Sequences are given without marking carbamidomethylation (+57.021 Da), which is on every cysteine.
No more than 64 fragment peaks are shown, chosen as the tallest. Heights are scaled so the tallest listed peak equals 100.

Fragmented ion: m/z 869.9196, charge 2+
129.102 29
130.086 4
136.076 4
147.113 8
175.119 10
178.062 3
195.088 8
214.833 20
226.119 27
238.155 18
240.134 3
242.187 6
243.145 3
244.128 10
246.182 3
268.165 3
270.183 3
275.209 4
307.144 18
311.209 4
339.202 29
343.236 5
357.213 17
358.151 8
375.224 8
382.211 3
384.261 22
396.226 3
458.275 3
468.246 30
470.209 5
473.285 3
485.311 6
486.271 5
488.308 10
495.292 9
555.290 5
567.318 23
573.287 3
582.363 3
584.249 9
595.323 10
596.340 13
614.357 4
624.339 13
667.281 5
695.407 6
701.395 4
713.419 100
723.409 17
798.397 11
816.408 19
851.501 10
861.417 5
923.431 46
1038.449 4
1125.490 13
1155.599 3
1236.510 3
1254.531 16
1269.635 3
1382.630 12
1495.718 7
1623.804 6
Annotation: 147.11 y_1 +K | 307.14 y_2 +C | 470.21 y_3 +Y | 584.25 y_4 +N | 923.43 y_7 +PLE | 1038.45 y_8 +D | 1125.49 y_9 +S | 1254.53 y_10 +E | 1382.63 y_11 +K | 1495.72 y_12 +L | 1623.80 y_13 +K | 244.13 b_2 +DK | 357.21 b_3 +L | 485.31 b_4 +K | 614.36 b_5 +E | 701.40 b_6 +S | 816.41 b_7 +D | 1155.60 b_10 +PLE | 1269.64 b_11 +N | 129.10 y_1-H2O | 130.09 y_1-NH3 | 1236.51 y_10-H2O | 226.12 b_2-H2O | 339.20 b_3-H2O | 596.34 b_5-H2O | 798.40 b_7-H2O | 861.42 precursor-NH3++ | 242.19 KL internal | 136.08 Y immonium
Peptide: DKLKESDPLENYCK, high
Modifications: only the fixed ones | Formula: C74H119N19O27S | Calculated mass: 1737.8244 Da | Precursor error: +0.2 ppm | Protein: CP12 domain-containing protein (LOC100830724, I1HEU5) | Residues: 101-114 | Order not shown by the fragments: P8-E10

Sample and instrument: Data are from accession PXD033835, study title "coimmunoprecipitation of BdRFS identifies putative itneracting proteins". Origin (species): Brachypodium distachyon. Co-IP eluates run briefly on 12.5% SDS-PAGE, excised as single band, reduced, alkylated, in-gel trypsin digested; nanoLC on C18 PepMap 25 cm, 30 min gradient; Q Exactive HF-X top-15 DDA with HCD. Recorded for this sample: material: leaf; health: healthy; extract: co-immunoprecipitation eluate, in-gel trypsin digest. Peptides were produced with trypsin as the protease. Where isotope peaks gave a fragment's charge, it was converted to its singly charged m/z.